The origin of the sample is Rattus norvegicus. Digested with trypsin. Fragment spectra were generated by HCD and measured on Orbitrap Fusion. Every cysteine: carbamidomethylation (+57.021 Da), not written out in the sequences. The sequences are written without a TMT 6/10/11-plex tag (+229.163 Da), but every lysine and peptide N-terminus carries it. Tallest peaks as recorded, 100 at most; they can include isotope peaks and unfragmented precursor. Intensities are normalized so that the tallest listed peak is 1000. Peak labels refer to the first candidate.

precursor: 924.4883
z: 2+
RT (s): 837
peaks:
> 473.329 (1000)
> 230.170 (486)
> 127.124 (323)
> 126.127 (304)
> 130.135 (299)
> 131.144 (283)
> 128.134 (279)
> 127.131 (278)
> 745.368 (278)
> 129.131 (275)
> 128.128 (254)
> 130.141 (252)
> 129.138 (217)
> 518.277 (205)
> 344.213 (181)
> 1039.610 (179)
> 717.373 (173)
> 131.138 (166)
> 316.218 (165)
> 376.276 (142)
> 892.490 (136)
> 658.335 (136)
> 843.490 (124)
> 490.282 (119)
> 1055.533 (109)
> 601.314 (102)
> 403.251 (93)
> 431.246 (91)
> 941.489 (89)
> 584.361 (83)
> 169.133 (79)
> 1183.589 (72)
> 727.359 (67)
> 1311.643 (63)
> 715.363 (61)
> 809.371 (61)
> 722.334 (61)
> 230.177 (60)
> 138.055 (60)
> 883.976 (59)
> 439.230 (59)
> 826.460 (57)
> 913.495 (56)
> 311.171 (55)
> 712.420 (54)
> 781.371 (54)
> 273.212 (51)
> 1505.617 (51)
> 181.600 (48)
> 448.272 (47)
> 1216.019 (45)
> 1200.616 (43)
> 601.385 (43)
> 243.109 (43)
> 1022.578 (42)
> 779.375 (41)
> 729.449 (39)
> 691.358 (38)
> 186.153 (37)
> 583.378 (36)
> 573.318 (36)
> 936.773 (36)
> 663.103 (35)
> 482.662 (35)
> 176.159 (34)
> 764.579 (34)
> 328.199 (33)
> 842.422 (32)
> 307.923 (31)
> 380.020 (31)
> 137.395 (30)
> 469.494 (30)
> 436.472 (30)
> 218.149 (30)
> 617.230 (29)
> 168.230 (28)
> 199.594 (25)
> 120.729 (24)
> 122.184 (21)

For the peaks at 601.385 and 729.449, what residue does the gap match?
Observed 128.064, residue mass 128.059, matched to glutamine (Q).

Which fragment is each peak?
126.127,reporter ion
127.124,reporter ion
127.131,reporter ion
128.128,reporter ion
128.134,reporter ion
129.131,reporter ion
129.138,reporter ion
130.135,reporter ion
130.141,reporter ion
131.138,reporter ion
131.144,reporter ion
230.170,intact tag
243.109,NQ internal
311.171,PVN internal
316.218,a1
344.213,b1
376.276,y1
403.251,a2
431.246,b2
439.230,PVNQ internal
473.329,y2
490.282,a3
518.277,b3
583.378,y3-18
584.361,y3-17
601.314,b4-64
601.385,y3
658.335,b5-64
712.420,y4-17
722.334,b5
729.449,y4
745.368,b6-64
781.371,a6
809.371,b6
826.460,y5-17
842.422,b7-64
843.490,y5
892.490,parent-64^2
941.489,b8-64
1022.578,y7-17
1039.610,y7
1055.533,b9-64
1183.589,b10-64
1311.643,b11-64

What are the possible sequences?
NSSM(ox)GSPVNQQPK, probability 99%

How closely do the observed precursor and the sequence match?
m/z (calc) = 924.4879; error = +0.4 ppm.